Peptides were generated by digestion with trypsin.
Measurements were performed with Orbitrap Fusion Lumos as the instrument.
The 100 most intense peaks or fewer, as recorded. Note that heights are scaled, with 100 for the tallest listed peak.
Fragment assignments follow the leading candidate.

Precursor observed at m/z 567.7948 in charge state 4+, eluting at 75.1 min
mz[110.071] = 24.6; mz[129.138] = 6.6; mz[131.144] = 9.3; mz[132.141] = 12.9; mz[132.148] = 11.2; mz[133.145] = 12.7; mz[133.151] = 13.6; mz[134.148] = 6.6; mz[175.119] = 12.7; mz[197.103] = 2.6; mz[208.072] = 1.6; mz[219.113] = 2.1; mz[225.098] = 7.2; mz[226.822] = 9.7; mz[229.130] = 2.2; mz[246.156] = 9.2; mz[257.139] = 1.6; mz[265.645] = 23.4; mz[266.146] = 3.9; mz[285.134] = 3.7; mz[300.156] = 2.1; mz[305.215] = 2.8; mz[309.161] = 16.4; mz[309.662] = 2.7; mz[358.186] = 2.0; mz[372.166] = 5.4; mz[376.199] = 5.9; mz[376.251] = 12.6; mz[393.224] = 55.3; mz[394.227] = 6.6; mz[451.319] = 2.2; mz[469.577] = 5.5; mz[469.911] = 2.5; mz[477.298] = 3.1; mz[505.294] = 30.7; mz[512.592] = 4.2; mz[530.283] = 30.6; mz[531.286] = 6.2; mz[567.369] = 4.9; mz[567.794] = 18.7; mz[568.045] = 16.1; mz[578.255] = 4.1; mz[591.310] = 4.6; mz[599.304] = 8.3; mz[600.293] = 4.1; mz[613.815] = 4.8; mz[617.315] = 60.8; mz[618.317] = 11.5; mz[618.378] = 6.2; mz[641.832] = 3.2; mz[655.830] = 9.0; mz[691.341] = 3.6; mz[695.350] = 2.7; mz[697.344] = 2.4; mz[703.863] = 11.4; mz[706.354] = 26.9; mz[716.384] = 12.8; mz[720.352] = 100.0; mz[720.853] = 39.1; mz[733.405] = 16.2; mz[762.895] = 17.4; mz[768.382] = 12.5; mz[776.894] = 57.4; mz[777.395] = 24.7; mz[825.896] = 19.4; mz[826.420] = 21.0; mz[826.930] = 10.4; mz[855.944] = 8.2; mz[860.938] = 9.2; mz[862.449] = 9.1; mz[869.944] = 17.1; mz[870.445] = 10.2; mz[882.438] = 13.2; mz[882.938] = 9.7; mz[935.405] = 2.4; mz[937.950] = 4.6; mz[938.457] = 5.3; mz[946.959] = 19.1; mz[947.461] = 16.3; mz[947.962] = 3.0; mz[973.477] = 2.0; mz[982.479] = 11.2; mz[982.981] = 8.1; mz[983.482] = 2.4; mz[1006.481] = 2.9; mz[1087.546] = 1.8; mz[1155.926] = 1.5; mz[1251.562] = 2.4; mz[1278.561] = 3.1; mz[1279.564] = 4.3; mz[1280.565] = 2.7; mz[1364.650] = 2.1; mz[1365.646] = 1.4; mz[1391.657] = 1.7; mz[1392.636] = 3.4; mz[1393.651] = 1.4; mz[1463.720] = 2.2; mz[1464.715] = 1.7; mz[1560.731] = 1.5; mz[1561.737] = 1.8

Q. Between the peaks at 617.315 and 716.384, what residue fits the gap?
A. A residue mass of 99.068, that of valine (V), matches the observed gap of 99.069.

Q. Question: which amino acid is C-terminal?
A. Arginine, R.

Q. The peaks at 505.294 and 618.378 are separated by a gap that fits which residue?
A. The gap is 113.084, which matches leucine or isoleucine (L/I), residue mass 113.084.

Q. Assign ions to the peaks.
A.
y1: 175.119
y2: 246.156
y3: 393.224
y4: 530.283
y4++: 265.645
y5: 617.315
y5++: 309.161
y6: 716.384
y9: 1087.546
y11++: 703.863
y11+++: 469.577
y12++: 768.382
y12+++: 512.592
y13++: 825.896
y14++: 882.438
y15++: 946.959
b1: 376.251
b2: 505.294
b3: 618.378
b4: 733.405
b5: 862.449
b7++: 591.310
b8++: 655.830
b9++: 720.352
b10++: 776.894
b11++: 826.420
b12++: 869.944
y2-NH3: 229.130
y3-NH3: 376.199
y5-H2O: 599.304
y5-NH3: 600.293
y5-H2O++: 300.156
y10-NH3++: 613.815
y11-NH3++: 695.350
y15-H2O++: 937.950
b12-H2O++: 860.938
a2: 477.298
prec++++: 567.794
SH-CO internal: 197.103
FA internal: 219.113
SH internal: 225.098
HF-CO internal: 257.139
HF internal: 285.134
SHF internal: 372.166
EYRE internal: 578.255
imm H: 110.071
whole tag: 305.215
tag reporter: 129.138
tag reporter: 131.144
tag reporter: 132.141
tag reporter: 132.148
tag reporter: 133.145
tag reporter: 133.151
tag reporter: 134.148
y4++ isotope: 266.146
y5++ isotope: 309.662
y3 isotope: 394.227
y11+++ isotope: 469.911
y4 isotope: 531.286
prec++++ isotope: 568.045
y5 isotope: 618.317
b9++ isotope: 720.853
b10++ isotope: 777.395
b12++ isotope: 870.445
y14++ isotope: 882.938
y15-H2O++ isotope: 938.457
y15++ isotope: 947.461
y15++ 2nd isotope: 947.962

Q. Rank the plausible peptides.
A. (tmtpro)-AELDEYREELVSHFAR
Estimated confidence: almost certain, 99%
Close rivals: none close

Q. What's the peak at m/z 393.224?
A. m/z 393.224 is identified as y3, representing the last 3 residues (FAR), charge 1+.

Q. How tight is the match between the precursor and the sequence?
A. Against the calculated m/z of 567.7950, the error is -0.3 ppm.